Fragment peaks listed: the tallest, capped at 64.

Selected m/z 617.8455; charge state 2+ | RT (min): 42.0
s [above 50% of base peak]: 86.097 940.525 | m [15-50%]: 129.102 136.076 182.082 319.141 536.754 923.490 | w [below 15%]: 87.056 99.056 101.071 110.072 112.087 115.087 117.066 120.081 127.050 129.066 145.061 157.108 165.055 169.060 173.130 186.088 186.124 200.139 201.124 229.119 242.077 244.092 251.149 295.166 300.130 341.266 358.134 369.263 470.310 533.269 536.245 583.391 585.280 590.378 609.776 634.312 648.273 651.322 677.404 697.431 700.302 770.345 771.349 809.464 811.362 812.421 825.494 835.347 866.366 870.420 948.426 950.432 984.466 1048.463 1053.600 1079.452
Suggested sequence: KAKAALNGADIY (prob. 0.99)
PTMs: none; Formula: C55H91N15O17; Precursor error: +3.8 ppm; Protein: Heterogeneous nuclear ribonucleoprotein L-like (HNRNPLL, Q8WVV9); Residues: 220-231; Species: Homo sapiens; Neutral mass: 1233.676 Da
Labelled peaks:
* 940.525 = b10+
* 86.097 = Imm-L/I
* 182.082 = y1+
* 136.076 = Imm-Y
* 923.490 = b10-NH3+
* 201.124 = int. DI-CO
* 583.391 = b6+
* 1053.600 = b11+
* 825.494 = b9+
* 295.166 = y2+
* 697.431 = b7+
* 358.134 = int. NGAD
* 129.066 = int. GA
* 87.056 = Imm-N
* 101.071 = int. GA-CO
* 200.139 = b2+
* 470.310 = b5+
* 244.092 = int. GAD
* 229.119 = int. DI

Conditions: The origin of the sample is Homo sapiens. Experimental condition: extract: MHC class I immunoprecipitated peptides. Digestion protocol: none (no protease). The peptides were measured on orbitrap.